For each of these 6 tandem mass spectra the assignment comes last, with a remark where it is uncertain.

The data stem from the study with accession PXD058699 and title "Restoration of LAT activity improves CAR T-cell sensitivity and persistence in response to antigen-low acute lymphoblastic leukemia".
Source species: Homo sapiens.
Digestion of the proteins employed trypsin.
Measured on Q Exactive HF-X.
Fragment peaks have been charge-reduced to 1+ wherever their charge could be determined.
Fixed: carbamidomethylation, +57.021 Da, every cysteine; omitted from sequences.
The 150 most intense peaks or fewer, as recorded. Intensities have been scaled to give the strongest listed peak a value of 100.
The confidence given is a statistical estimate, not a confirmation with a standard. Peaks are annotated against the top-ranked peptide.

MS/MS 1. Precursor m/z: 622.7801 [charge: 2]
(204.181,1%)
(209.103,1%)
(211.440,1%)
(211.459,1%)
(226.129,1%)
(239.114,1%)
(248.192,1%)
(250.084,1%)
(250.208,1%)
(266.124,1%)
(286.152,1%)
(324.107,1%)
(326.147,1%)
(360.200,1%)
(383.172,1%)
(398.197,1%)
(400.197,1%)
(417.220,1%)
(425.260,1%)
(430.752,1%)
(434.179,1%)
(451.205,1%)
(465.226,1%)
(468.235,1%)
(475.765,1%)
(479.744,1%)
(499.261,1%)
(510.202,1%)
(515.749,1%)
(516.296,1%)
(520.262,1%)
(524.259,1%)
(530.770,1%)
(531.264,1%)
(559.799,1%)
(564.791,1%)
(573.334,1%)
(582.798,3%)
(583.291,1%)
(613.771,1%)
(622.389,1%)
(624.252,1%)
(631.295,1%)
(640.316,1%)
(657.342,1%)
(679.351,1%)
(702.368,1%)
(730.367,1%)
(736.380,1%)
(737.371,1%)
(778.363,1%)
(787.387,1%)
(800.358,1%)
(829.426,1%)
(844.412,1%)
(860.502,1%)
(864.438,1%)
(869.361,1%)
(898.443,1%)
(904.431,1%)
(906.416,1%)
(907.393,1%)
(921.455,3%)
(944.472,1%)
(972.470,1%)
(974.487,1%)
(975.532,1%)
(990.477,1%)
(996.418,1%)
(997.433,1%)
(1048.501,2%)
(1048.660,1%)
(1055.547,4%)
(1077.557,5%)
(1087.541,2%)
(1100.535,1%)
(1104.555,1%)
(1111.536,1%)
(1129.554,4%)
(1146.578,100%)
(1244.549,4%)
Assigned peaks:
y10: 1077.557
parent: 1244.549
y9: 921.455
b7-H3PO4: 730.367
y7: 736.380
b10-H3PO4: 972.470
y8: 864.438
y4: 417.220
b8-H3PO4: 787.387
b9-H3PO4: 844.412
b6-H3PO4: 631.295
y5: 516.296
b2-H3PO4: 226.129
y10-NH3²⁺: 530.770
y4-NH3: 400.197
y6: 679.351
parent-H2O²⁺: 613.771
y5-NH3: 499.261
y3: 360.200
y9-NH3: 904.431
b2: 324.107
b5-H3PO4: 468.235
b8-H2O²⁺: 434.179
y2-NH3: 286.152
Suggested sequence: S(ph)RGQGYVGGQR
Match probability: 90%

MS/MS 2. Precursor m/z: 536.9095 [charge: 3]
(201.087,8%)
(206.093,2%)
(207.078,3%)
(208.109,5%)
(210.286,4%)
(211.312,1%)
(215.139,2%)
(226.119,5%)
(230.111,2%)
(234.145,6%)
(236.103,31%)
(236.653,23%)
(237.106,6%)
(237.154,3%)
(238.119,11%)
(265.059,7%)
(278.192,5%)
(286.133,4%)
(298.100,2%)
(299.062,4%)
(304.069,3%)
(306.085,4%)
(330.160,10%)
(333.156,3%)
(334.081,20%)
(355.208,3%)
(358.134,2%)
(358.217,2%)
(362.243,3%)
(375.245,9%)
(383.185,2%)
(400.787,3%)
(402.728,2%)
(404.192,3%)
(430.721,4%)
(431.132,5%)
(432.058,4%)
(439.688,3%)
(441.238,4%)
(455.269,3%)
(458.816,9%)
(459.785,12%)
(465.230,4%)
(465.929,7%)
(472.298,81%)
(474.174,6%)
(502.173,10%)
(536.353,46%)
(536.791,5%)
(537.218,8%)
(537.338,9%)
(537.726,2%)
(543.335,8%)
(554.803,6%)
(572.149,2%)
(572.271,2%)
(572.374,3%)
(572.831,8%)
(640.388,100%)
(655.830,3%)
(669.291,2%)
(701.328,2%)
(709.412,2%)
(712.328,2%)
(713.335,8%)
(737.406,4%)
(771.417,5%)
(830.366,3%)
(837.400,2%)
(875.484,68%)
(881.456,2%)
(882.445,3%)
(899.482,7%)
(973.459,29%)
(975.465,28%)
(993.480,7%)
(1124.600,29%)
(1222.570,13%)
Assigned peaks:
y10-H3PO4: 1124.600
y10: 1222.570
b2: 201.087
y8-H3PO4: 899.482
y2: 234.145
y5: 572.374
y12-H3PO4²⁺: 655.830
y3: 362.243
a3: 230.111
Suggested sequence: AEGEPQEES(ph)PLKSK
Match probability: 90%

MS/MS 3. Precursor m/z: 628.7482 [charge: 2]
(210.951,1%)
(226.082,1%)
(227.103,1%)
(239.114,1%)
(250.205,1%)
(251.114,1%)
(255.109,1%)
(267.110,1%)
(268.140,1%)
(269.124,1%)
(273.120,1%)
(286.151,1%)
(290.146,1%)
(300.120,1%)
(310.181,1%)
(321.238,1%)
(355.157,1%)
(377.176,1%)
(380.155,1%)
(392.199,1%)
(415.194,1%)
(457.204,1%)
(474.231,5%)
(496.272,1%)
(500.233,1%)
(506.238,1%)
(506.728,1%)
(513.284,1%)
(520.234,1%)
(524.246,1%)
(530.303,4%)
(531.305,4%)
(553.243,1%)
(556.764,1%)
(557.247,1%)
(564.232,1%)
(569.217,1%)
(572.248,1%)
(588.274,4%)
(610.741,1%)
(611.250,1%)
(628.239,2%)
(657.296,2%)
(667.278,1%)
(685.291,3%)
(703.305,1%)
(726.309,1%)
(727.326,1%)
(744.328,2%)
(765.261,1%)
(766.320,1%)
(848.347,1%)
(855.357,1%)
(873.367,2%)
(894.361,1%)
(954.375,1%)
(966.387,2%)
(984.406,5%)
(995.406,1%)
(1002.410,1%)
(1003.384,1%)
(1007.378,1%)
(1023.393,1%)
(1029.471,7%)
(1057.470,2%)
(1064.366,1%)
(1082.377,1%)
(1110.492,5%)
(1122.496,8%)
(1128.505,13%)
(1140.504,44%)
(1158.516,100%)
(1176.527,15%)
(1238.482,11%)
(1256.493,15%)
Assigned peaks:
parent: 1256.493
y9-H3PO4: 1029.471
b9-H3PO4: 984.406
y4: 474.231
y5: 588.274
b6-H3PO4: 685.291
y8-H3PO4: 873.367
y7-H3PO4: 744.328
y6-H3PO4: 657.296
b2-NH3: 269.124
b2: 286.151
y9²⁺: 564.232
b3: 415.194
y4-NH3: 457.204
y2: 290.146
b9-H2O: 1064.366
y2-NH3: 273.120
b2-H2O: 268.140
b9: 1082.377
y3: 377.176
b6-H2O: 765.261
Suggested sequence: ERESS(ph)NPSDR
Match probability: 65%
Also possible: ERES(ph)SNPSDR 20%

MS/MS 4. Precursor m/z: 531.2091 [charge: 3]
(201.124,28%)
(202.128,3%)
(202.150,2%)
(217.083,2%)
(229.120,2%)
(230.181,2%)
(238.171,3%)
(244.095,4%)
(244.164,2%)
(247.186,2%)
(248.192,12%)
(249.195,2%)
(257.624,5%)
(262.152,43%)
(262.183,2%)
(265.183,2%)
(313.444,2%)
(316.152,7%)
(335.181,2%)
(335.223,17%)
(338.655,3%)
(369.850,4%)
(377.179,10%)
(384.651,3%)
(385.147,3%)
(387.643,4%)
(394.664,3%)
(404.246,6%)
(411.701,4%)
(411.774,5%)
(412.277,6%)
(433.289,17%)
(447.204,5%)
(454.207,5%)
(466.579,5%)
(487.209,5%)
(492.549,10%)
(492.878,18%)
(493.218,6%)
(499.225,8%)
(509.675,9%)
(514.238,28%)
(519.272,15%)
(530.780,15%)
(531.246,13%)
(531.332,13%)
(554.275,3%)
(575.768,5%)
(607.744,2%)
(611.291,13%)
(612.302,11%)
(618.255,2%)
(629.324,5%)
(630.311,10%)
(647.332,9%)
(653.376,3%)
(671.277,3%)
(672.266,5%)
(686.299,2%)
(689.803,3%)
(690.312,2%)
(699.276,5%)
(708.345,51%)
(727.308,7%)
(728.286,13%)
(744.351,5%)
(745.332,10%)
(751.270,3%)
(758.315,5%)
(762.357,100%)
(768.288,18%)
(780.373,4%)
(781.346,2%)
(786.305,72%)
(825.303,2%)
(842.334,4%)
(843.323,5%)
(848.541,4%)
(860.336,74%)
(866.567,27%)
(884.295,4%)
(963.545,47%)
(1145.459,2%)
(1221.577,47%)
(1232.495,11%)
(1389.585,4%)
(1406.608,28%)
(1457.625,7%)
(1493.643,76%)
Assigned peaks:
b7-H3PO4: 786.305
y6: 708.345
y2: 262.152
y4: 514.238
y5: 611.291
b11-H3PO4: 1232.495
y3: 377.179
y4²⁺: 257.624
int(PPHD): 447.204
b6-H3PO4: 672.266
y7²⁺: 411.701
y9²⁺: 554.275
y12-H3PO4²⁺: 689.803
Suggested sequence: DS(ph)SDRENPPHDSR
Match probability: 65%
Also possible: DSS(ph)DRENPPHDSR 30%

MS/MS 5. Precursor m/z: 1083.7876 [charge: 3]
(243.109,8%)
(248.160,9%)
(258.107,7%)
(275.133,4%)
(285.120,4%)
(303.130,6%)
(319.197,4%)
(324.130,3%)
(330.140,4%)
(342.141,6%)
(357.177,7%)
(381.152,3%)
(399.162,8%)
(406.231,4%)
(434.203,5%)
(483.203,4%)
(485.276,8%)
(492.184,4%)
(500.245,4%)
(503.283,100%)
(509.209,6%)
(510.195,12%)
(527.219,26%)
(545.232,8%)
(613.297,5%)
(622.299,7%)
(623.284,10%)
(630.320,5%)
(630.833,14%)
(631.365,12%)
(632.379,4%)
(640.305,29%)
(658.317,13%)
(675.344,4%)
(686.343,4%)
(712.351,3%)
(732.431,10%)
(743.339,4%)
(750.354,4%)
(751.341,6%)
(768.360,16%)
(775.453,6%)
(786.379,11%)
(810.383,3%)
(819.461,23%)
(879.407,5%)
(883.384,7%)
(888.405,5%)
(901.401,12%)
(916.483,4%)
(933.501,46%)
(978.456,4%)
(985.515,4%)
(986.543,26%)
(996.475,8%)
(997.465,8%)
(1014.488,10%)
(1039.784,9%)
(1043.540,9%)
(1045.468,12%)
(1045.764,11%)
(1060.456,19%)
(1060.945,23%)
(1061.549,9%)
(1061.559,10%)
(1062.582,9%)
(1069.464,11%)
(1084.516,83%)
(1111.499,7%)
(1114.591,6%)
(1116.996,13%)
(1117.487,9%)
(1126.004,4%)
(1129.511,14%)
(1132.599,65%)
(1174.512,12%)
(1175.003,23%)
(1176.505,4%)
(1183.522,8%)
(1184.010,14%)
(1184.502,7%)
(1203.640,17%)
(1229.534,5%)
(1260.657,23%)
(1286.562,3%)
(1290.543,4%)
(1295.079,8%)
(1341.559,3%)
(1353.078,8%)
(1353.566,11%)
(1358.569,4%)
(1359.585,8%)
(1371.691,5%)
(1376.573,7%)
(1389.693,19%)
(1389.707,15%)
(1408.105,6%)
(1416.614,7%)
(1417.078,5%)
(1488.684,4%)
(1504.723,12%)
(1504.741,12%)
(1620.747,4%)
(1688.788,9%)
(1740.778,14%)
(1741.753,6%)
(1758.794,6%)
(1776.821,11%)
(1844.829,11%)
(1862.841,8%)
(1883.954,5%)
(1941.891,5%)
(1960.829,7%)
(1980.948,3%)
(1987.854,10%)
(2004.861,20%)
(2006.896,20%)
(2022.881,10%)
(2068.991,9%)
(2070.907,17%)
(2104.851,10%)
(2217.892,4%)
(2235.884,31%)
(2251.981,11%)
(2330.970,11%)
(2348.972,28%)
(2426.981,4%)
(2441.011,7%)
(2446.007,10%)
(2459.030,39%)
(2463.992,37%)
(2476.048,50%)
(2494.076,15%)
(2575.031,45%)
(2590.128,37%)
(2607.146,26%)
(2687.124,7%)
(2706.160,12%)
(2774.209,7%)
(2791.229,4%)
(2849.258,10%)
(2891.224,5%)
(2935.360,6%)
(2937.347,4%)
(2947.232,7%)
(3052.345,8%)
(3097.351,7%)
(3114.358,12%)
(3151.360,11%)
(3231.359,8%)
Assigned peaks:
y5: 503.283
y11: 1132.599
y9: 933.501
y24-NH3: 2575.031
y23: 2463.992
y21: 2235.884
b8-H2O: 640.305
y22: 2348.972
b7-H2O: 527.219
y25-H3PO4: 2607.146
y20²⁺: 1060.945
y13: 1260.657
y22²⁺: 1175.003
y8: 819.461
y14: 1389.693
y12: 1203.640
b9-H2O: 768.360
y24-H3PO4: 2494.076
y13²⁺: 630.833
b12: 1129.511
b8: 658.317
b10: 901.401
y15: 1504.723
b9: 786.379
y21-H3PO4²⁺: 1069.464
y22-H2O: 2330.970
y23-H2O: 2446.007
y28-H3PO4: 2849.258
y7: 732.431
y20-H3PO4: 2022.881
y10: 1061.559
b11: 1014.488
y2: 248.160
y17-H3PO4: 1688.788
y10-H2O: 1043.540
b6-H2O: 399.162
y23-H3PO4²⁺: 1183.522
int(QN): 243.109
y25²⁺: 1353.078
y5-H2O: 485.276
b11-NH3: 997.465
b7: 545.232
y19-H3PO4: 1862.841
b11-H2O: 996.475
int(LQD): 357.177
y28: 2947.232
y19: 1960.829
int(EGA): 258.107
b14: 1376.573
b12-H2O: 1111.499
b10-H2O: 883.384
y25-H2O: 2687.124
b5-H2O: 342.141
y11-H2O: 1114.591
y26-H2O²⁺: 1408.105
b4: 303.130
y14-H2O: 1371.691
a8: 630.320
y18-H3PO4²⁺: 888.405
y26²⁺: 1417.078
y4: 406.231
y3: 319.197
y9-NH3: 916.483
y21-H2O: 2217.892
int(QNS): 330.140
b4-H2O: 285.120
y14-H2O²⁺: 686.343
b14-H2O: 1358.569
y22-H3PO4²⁺: 1126.004
y16²⁺: 810.383
Suggested sequence: GTGSGGQLQDLDCSSS(ph)DDEGAAQNSTKPSATK
Match probability: 55%
Also possible: GTGSGGQLQDLDCSS(ph)SDDEGAAQNSTKPSATK 35%; GTGSGGQLQDLDCS(ph)SSDDEGAAQNSTKPSATK 10%

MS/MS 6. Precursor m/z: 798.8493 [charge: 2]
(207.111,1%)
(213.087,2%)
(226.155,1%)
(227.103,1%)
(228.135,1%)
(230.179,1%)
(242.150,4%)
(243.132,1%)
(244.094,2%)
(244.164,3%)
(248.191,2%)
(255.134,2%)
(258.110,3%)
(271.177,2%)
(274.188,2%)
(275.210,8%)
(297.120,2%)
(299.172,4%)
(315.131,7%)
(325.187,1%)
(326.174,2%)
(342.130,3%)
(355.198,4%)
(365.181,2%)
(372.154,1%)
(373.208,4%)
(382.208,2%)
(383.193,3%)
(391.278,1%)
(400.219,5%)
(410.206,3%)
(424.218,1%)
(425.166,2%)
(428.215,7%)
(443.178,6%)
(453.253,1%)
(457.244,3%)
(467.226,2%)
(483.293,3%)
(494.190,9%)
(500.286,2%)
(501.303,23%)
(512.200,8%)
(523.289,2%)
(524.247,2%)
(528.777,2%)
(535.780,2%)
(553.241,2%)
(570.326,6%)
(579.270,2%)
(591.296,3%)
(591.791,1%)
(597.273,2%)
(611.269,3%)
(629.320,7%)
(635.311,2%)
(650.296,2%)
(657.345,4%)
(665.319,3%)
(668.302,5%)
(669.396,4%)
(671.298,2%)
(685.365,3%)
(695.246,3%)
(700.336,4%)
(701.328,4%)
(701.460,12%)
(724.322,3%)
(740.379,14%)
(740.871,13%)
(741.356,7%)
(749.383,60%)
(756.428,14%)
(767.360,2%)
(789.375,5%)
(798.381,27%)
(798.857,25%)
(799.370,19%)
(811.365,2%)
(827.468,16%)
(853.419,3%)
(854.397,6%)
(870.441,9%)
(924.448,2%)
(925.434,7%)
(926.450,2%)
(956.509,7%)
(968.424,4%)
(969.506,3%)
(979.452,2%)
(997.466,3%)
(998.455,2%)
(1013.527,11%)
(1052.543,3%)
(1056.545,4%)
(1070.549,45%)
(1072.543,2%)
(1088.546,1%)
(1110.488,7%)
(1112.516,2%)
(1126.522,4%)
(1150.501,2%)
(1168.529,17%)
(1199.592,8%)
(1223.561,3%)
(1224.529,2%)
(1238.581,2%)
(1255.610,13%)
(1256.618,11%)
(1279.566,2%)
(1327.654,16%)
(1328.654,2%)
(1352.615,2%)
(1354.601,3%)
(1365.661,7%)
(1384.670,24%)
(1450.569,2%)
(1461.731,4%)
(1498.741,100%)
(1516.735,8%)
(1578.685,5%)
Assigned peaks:
y8-H3PO4: 870.441
b5-H2O: 512.200
b4: 443.178
b11-H3PO4: 1126.522
y8: 968.424
y3: 373.208
y3-H2O: 355.198
y10-H3PO4: 1056.545
y6-H3PO4: 685.365
b6-H2O: 611.269
y9-H3PO4: 969.506
b3: 342.130
b12-H3PO4: 1223.561
y10-H3PO4²⁺: 528.777
b13-H3PO4: 1352.615
b2: 213.087
b4-H2O: 425.166
Suggested sequence: (pyro)-QTETSVNASRS(ph)PEK
Match probability: 75%
Also possible: (pyro)-QTETSVNAS(ph)RSPEK 15%